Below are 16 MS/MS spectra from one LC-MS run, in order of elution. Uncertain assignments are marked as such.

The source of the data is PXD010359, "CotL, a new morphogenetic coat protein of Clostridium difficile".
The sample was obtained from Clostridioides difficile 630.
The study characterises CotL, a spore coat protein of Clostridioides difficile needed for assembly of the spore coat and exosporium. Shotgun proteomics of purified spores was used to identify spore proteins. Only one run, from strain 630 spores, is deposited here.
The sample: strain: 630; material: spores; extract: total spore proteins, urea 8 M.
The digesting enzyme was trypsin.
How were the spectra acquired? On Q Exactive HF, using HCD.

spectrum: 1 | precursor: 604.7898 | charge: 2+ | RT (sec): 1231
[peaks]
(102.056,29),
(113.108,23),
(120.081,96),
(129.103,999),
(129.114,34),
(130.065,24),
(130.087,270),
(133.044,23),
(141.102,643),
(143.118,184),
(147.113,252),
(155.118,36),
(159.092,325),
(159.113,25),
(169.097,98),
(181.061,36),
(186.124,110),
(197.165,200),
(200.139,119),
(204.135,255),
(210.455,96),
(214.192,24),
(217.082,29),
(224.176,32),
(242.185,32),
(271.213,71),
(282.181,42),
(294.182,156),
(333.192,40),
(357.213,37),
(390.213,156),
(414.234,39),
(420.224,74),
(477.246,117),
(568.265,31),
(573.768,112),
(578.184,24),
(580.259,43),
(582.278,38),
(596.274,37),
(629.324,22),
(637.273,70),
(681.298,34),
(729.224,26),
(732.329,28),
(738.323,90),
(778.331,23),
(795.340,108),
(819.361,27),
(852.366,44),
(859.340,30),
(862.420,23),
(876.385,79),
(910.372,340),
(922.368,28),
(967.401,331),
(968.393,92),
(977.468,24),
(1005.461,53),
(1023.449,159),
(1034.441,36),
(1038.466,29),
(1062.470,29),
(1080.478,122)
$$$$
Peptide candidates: {"[Carbamidomethyl]-KIDNTC[Carbamidomethyl]SWK": "about even, 45%", "K[Carbamidomethyl]IDNTC[Carbamidomethyl]SWK": "less likely, 25%"}
Annotated peaks for the first candidate:
ion	m/z
y1-H2O	129.103
y1-NH3	130.087
imm(C(cam))	133.044
y1	147.113
imm(W)	159.092
b1	186.124
a2	271.213
b2-NH3	282.181
y2	333.192
b3	414.234
y3	420.224
y4	580.259
precursor-NH3²⁺	596.274
b5	629.324
y5	681.298
y6	795.340
b7	876.385
y7	910.372
y8	1023.449
b8	1062.470

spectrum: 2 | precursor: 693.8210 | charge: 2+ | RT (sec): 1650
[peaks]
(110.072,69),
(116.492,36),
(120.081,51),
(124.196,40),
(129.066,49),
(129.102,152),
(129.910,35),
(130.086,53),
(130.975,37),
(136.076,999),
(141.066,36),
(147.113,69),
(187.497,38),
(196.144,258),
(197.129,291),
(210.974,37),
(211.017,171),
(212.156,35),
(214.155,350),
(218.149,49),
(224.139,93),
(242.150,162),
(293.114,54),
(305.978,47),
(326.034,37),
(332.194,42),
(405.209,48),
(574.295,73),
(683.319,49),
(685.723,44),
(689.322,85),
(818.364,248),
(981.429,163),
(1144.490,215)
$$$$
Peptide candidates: {"QLYYEDNQNAK with an M+1 precursor": "almost certain, 99%"}
Annotated peaks:
ion	m/z
y1-H2O	129.102
y1-NH3	130.086
imm(Y)	136.076
y1	147.113
a2	214.155
y2	218.149
b2-H2O	224.139
b2	242.150
internal-YE	293.114
y3	332.194
b3	405.209
y5	574.295
y6	689.322
y7	818.364
y8	981.429
y9	1144.490

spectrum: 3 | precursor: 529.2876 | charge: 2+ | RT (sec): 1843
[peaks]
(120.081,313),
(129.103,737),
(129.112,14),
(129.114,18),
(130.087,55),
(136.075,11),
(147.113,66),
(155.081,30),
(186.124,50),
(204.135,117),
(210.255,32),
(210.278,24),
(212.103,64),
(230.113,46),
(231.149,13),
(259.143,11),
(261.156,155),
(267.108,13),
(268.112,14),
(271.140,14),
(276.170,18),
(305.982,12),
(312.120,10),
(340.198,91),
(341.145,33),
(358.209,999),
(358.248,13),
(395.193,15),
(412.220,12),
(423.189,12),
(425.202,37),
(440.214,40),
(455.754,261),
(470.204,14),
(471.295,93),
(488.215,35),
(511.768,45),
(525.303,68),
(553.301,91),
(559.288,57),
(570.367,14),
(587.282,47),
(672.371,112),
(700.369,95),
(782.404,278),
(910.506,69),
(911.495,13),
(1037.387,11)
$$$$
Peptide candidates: {"FKD[Dehydrated]DVIPGGK": "about even, 45%", "FKDD[Dehydrated]VIPGGK": "about even, 45%"}
Annotated peaks for the first candidate:
ion	m/z
imm(F)	120.081
y1-H2O	129.103
y1-NH3	130.087
y1	147.113
internal-PG	155.081
y2-H2O	186.124
y2	204.135
internal-PGG	212.103
b2-NH3	259.143
y3	261.156
b2	276.170
internal-D[Dehydrated]DV	312.120
y4-H2O	340.198
internal-KD[Dehydrated]D	341.145
y4	358.209
internal-D[Dehydrated]DVI	425.202
internal-KD[Dehydrated]DV	440.214
y9²⁺	455.754
b4-H2O	470.204
y5	471.295
b4	488.215
a5	559.288
y6	570.367
b5	587.282
a6	672.371
b6	700.369
y8	782.404
y9	910.506

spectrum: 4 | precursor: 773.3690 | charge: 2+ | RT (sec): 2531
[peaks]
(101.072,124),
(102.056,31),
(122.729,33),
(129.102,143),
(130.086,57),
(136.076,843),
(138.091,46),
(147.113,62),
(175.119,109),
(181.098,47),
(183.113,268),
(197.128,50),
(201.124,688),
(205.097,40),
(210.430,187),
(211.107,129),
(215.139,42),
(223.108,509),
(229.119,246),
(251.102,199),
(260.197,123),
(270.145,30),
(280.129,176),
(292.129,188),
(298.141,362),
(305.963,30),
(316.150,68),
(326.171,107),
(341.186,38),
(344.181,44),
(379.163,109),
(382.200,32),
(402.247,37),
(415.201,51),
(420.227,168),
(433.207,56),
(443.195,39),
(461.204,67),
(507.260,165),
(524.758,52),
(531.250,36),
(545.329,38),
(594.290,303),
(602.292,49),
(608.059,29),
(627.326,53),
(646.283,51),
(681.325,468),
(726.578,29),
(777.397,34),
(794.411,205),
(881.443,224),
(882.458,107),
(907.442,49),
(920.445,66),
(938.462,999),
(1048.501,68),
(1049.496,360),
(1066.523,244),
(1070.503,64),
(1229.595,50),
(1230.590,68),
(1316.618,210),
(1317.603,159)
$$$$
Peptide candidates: {"EVSYQGSLSSSC[Carbamidomethyl]IK with an M+1 precursor": "almost certain, 99%"}
Annotated peaks:
ion	m/z
imm(Q)	101.072
a1	102.056
y1-H2O	129.102
y1-NH3	130.086
imm(Y)	136.076
y1	147.113
a2	201.124
b2-H2O	211.107
internal-SY-CO	223.108
b2	229.119
internal-SY	251.102
y2	260.197
internal-YQ	292.129
b3-H2O	298.141
b3	316.150
internal-SYQ	379.163
y3	420.227
b4-H2O	461.204
y4	507.260
y10-H2O²⁺	524.758
y5	594.290
b6-H2O	646.283
y6	681.325
y7	794.411
y8	881.443
y9-H2O	920.445
y9	938.462
y10-H2O	1048.501
y10-NH3	1049.496
y10	1066.523
y11	1229.595
y11+i	1230.590
y12	1316.618

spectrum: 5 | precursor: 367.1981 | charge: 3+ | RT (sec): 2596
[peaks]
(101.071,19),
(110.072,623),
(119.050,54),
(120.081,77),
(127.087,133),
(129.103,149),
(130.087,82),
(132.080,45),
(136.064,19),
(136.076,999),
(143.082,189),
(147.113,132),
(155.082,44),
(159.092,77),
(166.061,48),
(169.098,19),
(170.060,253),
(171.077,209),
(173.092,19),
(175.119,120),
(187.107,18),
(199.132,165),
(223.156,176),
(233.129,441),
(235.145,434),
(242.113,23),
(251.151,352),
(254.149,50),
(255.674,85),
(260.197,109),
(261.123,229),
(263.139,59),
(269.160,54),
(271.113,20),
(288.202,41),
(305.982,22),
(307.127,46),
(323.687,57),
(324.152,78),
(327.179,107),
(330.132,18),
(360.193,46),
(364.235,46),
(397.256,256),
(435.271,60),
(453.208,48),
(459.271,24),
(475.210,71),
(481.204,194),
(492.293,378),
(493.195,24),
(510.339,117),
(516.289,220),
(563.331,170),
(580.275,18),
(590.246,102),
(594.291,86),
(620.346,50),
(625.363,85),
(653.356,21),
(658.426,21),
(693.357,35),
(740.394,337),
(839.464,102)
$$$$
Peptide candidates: {"PYVDDIHLK": "almost certain, 99%"}
Annotated peaks:
ion	m/z
imm(H)	110.072
y1-H2O	129.103
y1-NH3	130.087
imm(Y)	136.076
y1	147.113
y3²⁺	199.132
internal-IH-CO	223.156
a2	233.129
internal-YV-CO	235.145
internal-IH	251.151
y4²⁺	255.674
y2	260.197
b2	261.123
internal-YV	263.139
internal-VDD	330.132
b3	360.193
internal-IHL	364.235
y3	397.256
internal-DDIH	481.204
internal-YVDD	493.195
y4	510.339
b5	590.246
y5	625.363
y6	740.394
y7	839.464

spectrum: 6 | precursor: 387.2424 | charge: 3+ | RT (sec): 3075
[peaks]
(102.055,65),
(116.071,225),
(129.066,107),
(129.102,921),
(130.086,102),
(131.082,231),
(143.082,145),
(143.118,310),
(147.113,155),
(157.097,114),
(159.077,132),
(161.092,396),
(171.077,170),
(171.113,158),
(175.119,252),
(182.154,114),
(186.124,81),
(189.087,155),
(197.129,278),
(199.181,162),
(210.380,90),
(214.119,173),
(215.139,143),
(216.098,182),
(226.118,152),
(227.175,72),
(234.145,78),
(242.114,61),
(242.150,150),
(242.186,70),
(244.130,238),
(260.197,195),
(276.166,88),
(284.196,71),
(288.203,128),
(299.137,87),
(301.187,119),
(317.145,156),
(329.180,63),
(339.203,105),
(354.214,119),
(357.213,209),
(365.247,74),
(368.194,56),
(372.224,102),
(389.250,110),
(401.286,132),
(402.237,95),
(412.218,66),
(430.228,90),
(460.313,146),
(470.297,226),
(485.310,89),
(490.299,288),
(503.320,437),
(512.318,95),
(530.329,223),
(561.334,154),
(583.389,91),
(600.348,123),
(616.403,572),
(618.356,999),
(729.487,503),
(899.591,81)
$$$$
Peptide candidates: {"TSAGIIIDKLK with an M+1 precursor": "almost certain, 99%"}
Annotated peaks:
ion	m/z
y1-H2O	129.102
y1-NH3	130.086
y1	147.113
a2	161.092
b2-H2O	171.077
b2	189.087
internal-SAG	216.098
b3-H2O	242.114
internal-AGI	242.150
y2-H2O	242.186
y2	260.197
internal-GII	284.196
b4-H2O	299.137
b4	317.145
internal-SAGI	329.180
internal-IDK	357.213
y6²⁺	365.247
a5	402.237
b5-H2O	412.218
b5	430.228
internal-IIDK	470.297
y4-H2O	485.310
y4	503.320
y5	616.403
y6	729.487
y8	899.591

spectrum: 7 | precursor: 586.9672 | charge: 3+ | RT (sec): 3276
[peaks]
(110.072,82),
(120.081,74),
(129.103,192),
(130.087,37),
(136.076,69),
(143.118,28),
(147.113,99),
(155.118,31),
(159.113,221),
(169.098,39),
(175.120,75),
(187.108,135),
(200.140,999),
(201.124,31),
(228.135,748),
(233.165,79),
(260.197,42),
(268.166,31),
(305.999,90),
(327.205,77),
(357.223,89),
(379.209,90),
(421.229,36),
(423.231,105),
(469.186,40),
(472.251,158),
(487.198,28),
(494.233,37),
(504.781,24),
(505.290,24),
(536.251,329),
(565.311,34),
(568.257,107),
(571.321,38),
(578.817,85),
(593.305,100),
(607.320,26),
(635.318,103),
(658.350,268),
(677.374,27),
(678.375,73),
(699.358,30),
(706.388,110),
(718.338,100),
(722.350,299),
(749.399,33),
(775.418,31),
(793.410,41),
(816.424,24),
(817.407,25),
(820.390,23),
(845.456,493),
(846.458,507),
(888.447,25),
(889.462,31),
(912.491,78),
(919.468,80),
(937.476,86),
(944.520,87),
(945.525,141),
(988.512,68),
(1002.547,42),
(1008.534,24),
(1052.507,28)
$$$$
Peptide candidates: {"VDIQHISSGVSVDM[Oxidation]VR with an M+1 precursor": "almost certain, 99%"}
Annotated peaks:
ion	m/z
imm(H)	110.072
y1	175.120
a2	187.108
y3-CH4SO	357.223
internal-IQH	379.209
y3	421.229
y4-CH4SO	472.251
internal-DIQH	494.233
y4	536.251
a5	565.311
y5-CH4SO	571.321
b5	593.305
y5	635.318
y6-CH4SO	658.350
b6	706.388
y6	722.350
b7-H2O	775.418
b7	793.410
b9-H2O	919.468
b9	937.476
y10-CH4SO	988.512
y10	1052.507

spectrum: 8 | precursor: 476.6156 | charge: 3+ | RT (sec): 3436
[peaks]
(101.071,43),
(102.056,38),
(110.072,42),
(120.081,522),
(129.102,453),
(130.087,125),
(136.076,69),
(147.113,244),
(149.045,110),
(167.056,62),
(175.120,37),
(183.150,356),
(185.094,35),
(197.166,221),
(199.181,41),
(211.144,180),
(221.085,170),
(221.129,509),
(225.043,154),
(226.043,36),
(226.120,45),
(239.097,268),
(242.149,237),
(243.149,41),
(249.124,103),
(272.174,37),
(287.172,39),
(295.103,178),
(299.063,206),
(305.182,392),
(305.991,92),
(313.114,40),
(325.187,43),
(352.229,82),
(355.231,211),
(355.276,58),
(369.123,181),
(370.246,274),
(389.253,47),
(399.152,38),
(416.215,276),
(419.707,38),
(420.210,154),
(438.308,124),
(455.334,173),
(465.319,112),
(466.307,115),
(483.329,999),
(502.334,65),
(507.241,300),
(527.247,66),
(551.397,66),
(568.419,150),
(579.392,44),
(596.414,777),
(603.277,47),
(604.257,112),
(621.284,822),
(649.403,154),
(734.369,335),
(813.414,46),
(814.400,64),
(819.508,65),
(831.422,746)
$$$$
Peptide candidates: {"KLQLIPLNSDGTK with an M+1 precursor": "almost certain, 99%"}
Annotated peaks:
ion	m/z
imm(Q)	101.071
y1-H2O	129.102
y1-NH3	130.087
y1	147.113
internal-IP-CO	183.150
internal-IP	211.144
internal-LQ	242.149
y3-H2O	287.172
y3	305.182
internal-PLN	325.187
b3	370.246
y8²⁺	416.215
y4	420.210
a4	455.334
b4-H2O	465.319
b4-NH3	466.307
b4	483.329
y5	507.241
internal-PLNSD	527.247
a5	568.419
b5-NH3	579.392
b5	596.414
y6-H2O	603.277
y6-NH3	604.257
y6	621.284
y7	734.369
y8-H2O	813.414
y8-NH3	814.400
y8	831.422

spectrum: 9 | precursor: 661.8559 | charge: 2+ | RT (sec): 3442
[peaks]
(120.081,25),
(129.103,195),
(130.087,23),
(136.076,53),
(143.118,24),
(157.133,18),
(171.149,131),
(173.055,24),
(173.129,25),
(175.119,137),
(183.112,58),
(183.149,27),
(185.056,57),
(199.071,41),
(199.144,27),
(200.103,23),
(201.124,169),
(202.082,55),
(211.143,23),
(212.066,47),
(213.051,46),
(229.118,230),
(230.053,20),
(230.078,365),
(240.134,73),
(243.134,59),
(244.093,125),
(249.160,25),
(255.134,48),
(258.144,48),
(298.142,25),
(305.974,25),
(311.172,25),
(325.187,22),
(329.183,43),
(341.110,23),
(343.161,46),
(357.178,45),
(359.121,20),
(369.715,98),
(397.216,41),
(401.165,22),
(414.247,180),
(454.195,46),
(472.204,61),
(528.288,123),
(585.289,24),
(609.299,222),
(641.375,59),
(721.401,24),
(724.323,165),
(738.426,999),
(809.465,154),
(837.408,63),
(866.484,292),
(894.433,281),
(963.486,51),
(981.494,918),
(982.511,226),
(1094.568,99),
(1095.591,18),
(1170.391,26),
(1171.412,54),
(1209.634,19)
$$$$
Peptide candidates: {"LDIN[Deamidated]GAPINPAAR": "highly likely, 95%"}
Annotated peaks:
ion	m/z
internal-N[Deamidated]G	173.055
y1	175.119
internal-PI-CO	183.149
a2	201.124
internal-PI	211.143
b2	229.118
internal-PAA	240.134
internal-N[Deamidated]GA	244.093
internal-PIN	325.187
internal-IN[Deamidated]GA	357.178
y7²⁺	369.715
y4-NH3	397.216
internal-DIN[Deamidated]G	401.165
y4	414.247
y5	528.288
b6	585.289
y6	641.375
y7-NH3	721.401
y7	738.426
y8	809.465
y9	866.484
y12	1209.634

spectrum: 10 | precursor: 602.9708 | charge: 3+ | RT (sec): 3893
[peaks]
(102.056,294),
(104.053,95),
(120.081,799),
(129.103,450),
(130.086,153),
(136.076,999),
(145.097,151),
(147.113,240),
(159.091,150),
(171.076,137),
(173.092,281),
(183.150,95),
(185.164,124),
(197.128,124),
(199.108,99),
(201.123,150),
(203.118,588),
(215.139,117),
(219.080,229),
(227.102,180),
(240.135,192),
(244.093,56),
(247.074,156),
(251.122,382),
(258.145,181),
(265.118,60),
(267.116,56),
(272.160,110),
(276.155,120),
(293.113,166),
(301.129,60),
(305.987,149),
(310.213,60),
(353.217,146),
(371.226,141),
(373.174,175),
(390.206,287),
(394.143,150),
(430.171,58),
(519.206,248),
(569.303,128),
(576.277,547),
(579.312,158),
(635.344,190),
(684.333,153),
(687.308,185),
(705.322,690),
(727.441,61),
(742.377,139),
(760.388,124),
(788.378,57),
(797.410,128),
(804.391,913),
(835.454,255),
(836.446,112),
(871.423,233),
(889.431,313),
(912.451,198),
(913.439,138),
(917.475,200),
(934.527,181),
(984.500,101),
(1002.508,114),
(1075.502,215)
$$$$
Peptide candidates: {"EKLPEYEIVEWNEK with an M+1 precursor": "almost certain, 99%"}
Annotated peaks:
ion	m/z
a1	102.056
y1-H2O	129.103
y1-NH3	130.086
imm(Y)	136.076
y1	147.113
imm(W)	159.091
internal-PE-CO	199.108
internal-PE	227.102
b2-H2O	240.135
internal-NE	244.093
b2	258.145
internal-EY-CO	265.118
y2	276.155
internal-EY	293.113
internal-WN	301.129
b3-H2O	353.217
b3	371.226
y3-NH3	373.174
internal-EWN	430.171
internal-PEYE	519.206
y4	576.277
b5-H2O	579.312
y5-H2O	687.308
y5	705.322
b6-H2O	742.377
b6	760.388
y6	804.391
b7-H2O	871.423
b7	889.431
y7	917.475
b8-H2O	984.500
b8	1002.508

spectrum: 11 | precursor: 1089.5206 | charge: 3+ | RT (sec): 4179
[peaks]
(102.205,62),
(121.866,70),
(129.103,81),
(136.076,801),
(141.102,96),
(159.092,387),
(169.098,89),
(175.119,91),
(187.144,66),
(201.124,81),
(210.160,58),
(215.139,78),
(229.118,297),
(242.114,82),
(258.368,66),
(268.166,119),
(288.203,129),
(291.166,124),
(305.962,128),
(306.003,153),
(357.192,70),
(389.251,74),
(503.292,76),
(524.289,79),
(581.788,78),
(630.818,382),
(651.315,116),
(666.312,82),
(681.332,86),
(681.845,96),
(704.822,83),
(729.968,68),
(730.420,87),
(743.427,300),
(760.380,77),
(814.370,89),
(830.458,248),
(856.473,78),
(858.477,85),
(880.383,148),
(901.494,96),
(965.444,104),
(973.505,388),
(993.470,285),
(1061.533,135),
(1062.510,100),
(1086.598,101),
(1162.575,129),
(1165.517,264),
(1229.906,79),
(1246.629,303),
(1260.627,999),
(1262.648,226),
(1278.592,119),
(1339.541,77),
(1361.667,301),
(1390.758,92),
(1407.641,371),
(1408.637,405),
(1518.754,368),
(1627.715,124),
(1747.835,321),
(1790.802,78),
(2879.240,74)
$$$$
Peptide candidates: {"STAEAYRADAELEYGYLTPAVINDKEC[Carbamidomethyl]SK with an M+2 precursor": "highly likely, 90%"}
Annotated peaks:
ion	m/z
y1-H2O	129.103
imm(Y)	136.076
b3-H2O	242.114
internal-PAV	268.166
y11²⁺	630.818
y5	651.315
y12²⁺	681.332
b15²⁺	814.370
y7	880.383
b9	965.444
y8	993.470
b11	1165.517
y11	1260.627
b12	1278.592
y12	1361.667
b13	1407.641
b13+i	1408.637
b15	1627.715
b16	1790.802

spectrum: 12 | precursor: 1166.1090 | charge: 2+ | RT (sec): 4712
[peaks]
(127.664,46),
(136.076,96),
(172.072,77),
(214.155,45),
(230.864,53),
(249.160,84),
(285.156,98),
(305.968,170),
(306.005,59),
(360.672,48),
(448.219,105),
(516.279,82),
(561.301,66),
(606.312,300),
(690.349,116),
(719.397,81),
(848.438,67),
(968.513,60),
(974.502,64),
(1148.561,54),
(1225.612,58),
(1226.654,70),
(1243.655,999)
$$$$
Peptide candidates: {"YIGNIEIN[Deamidated]GIPQGLEISKDEK": "more likely than not, 80%", "YIGNIEINGIPQGLEISKDEK with an M+1 precursor": "less likely, 10%"}
Annotated peaks for the first candidate:
ion	m/z
imm(Y)	136.076
internal-GN	172.072
a2	249.160
internal-IGN	285.156
b4	448.219
b5	561.301
y5	606.312
b6	690.349
y6	719.397
y7	848.438
y11	1243.655

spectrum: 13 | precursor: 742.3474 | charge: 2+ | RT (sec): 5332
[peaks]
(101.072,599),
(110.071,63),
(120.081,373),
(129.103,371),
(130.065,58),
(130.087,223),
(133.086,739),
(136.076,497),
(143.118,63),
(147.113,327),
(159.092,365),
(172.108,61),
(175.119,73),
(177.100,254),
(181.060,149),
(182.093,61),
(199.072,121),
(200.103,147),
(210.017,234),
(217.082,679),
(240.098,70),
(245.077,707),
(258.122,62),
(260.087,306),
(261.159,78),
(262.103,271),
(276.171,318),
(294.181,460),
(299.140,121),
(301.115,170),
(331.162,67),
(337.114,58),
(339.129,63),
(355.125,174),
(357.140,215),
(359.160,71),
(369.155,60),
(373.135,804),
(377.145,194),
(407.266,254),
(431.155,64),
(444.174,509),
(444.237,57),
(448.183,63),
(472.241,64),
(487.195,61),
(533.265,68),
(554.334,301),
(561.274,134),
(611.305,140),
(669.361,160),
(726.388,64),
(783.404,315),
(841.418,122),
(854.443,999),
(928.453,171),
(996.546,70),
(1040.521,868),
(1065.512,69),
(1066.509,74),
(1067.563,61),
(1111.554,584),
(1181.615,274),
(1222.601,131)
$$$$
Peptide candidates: {"DEQAWANDFLFK": "almost certain, 99%"}
Cleavage: one end was not made by the enzyme
Annotated peaks:
ion	m/z
imm(Q)	101.072
imm(F)	120.081
y1-H2O	129.103
y1-NH3	130.087
y1	147.113
imm(W)	159.092
internal-QA-CO	172.108
internal-QA	200.103
a2	217.082
b2	245.077
internal-AW	258.122
internal-FL	261.159
y2-H2O	276.171
y2	294.181
internal-AND	301.115
b3-H2O	355.125
b3	373.135
internal-NDF	377.145
y3	407.266
b4	444.174
internal-ANDF	448.183
internal-WAND	487.195
y4	554.334
y10-H2O²⁺	611.305
y5	669.361
y6	783.404
y7	854.443
y8	1040.521
y9	1111.554

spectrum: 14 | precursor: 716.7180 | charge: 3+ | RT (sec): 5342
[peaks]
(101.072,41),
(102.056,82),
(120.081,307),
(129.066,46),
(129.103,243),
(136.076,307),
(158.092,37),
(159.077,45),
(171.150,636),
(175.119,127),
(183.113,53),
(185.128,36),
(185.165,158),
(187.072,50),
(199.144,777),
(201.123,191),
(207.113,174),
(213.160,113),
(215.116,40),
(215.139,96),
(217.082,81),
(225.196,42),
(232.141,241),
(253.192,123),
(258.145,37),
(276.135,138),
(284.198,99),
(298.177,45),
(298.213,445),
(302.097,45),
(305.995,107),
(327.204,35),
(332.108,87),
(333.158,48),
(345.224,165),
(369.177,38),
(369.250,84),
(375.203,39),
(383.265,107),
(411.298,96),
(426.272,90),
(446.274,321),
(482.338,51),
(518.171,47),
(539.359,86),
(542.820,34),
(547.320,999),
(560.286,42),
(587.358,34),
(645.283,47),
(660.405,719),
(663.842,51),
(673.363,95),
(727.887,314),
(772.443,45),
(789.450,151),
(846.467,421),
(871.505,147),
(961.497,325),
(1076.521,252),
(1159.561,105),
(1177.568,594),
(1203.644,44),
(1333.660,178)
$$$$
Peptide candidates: {"VVVIAGFQGVTDDGEITTLGR with an M+1 precursor": "almost certain, 99%"}
Annotated peaks:
ion	m/z
imm(Q)	101.072
imm(E)	102.056
imm(F)	120.081
internal-AG	129.066
y1-NH3	158.092
internal-GE-CO	159.077
a2	171.150
y1	175.119
internal-VT-H2O	183.113
internal-IA	185.128
internal-VI-CO	185.165
internal-GE	187.072
b2	199.144
internal-VT	201.123
internal-VI	213.160
y2-NH3	215.116
internal-IT	215.139
internal-TD	217.082
y2	232.141
internal-GVT	258.145
internal-FQ	276.135
internal-VIA	284.198
b3	298.213
internal-DGE	302.097
internal-TDD	332.108
internal-GFQ	333.158
y3	345.224
internal-VVIA	383.265
b4	411.298
y4	446.274
b5	482.338
b6	539.359
y5	547.320
y6	660.405
y7	789.450
y8	846.467
b9	871.505
y9	961.497
y10	1076.521
y11-H2O	1159.561
y11	1177.568
y13	1333.660

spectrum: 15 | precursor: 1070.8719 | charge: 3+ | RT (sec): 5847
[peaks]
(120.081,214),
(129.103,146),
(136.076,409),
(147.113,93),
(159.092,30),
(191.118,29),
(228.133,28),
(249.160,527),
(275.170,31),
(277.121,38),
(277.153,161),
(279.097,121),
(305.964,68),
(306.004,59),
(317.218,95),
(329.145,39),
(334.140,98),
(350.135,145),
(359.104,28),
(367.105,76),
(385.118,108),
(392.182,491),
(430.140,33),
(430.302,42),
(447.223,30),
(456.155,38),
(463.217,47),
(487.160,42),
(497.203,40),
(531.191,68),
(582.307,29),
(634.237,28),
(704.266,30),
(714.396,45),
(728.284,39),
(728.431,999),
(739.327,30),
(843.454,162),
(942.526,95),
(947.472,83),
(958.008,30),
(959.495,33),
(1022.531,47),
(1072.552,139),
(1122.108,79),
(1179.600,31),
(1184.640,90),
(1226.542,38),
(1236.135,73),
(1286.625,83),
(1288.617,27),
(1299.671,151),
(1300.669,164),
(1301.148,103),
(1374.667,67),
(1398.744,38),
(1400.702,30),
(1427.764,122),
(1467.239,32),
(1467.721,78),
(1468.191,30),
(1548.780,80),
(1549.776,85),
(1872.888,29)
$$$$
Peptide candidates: {"IYDAFENDVVETWTVKDIEVDPSNLGLK with an M+1 precursor": "highly likely, 95%"}
Annotated peaks:
ion	m/z
imm(F)	120.081
y1-H2O	129.103
imm(Y)	136.076
y1	147.113
imm(W)	159.092
internal-NL	228.133
a2	249.160
b2	277.153
internal-YD	279.097
y3	317.218
internal-NDV	329.145
internal-DAF	334.140
internal-YDA	350.135
b3	392.182
y4	430.302
b4	463.217
internal-YDAF	497.203
y13²⁺	714.396
y7	728.431
b6	739.327
y8	843.454
y9	942.526
y17²⁺	958.008
y18²⁺	1022.531
y11	1184.640
y22²⁺	1236.135
y12	1299.671
y23²⁺	1300.669
y25-H2O²⁺	1400.702
y13	1427.764
y26²⁺	1467.239

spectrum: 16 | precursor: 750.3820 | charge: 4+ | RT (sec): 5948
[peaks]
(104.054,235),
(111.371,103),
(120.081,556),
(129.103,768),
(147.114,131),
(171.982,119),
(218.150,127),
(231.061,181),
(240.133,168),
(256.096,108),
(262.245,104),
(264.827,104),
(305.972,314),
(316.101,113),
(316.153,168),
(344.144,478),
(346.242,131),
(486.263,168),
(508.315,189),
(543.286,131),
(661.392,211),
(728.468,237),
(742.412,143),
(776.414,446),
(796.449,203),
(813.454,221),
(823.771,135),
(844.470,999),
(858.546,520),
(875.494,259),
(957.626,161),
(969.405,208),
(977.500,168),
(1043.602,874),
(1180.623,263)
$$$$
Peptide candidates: {"DSMSGTFKDIEVPPTLVSFAVDTVDAKK with an M+1 precursor": "highly likely, 90%"}
Annotated peaks:
ion	m/z
imm(M)	104.054
imm(F)	120.081
y1-H2O	129.103
y1	147.114
b3-H2O	316.101
internal-VDT	316.153
y3	346.242
internal-PPTLV	508.315
y6	661.392
y7	776.414
y16²⁺	844.470
y8	875.494
b9	969.405
y11	1180.623